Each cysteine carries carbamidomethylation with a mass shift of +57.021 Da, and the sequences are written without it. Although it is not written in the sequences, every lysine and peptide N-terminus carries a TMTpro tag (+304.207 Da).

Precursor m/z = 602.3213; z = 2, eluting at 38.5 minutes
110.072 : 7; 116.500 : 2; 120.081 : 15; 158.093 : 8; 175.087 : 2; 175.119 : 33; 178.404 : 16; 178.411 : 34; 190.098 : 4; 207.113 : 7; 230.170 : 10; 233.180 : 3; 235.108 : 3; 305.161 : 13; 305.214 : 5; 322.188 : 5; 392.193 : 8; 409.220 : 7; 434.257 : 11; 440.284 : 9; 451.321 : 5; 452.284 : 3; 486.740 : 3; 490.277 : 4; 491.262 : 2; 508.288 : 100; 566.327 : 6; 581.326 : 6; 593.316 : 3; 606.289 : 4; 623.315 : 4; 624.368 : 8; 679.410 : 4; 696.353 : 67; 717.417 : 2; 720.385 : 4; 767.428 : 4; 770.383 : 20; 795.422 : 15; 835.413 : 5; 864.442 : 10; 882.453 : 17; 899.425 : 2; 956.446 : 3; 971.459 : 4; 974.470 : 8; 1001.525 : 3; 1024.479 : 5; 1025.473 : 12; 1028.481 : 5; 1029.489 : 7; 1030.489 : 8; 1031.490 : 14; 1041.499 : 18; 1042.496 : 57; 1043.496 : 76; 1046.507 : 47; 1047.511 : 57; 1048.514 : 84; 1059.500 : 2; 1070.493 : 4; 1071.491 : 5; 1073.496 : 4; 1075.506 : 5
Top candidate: EFDVSFR
ID confidence: 99%
Error: +2.0 ppm | Intensity explained: 39% | Bond coverage: 6 of 6 | Residues whose order the peaks leave open: none
Fragment assignments:
- 175.119: y1
- 322.188: y2
- 409.220: y3
- 508.288: y4
- 623.315: y5
- 770.383: y6
- 434.257: b1
- 581.326: b2
- 696.353: b3
- 795.422: b4
- 882.453: b5
- 158.093: y1-NH3
- 305.161: y2-NH3
- 392.193: y3-NH3
- 490.277: y4-H2O
- 491.262: y4-NH3
- 606.289: y5-NH3
- 864.442: b5-H2O
- 767.428: a4
- 593.316: precursor-H2O++
- 120.081: F immonium
- 305.214: cleaved tag

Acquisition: Derived from Homo sapiens. Proteolytic enzyme: trypsin. Which instrument and fragmentation? Orbitrap Fusion Lumos and HCD.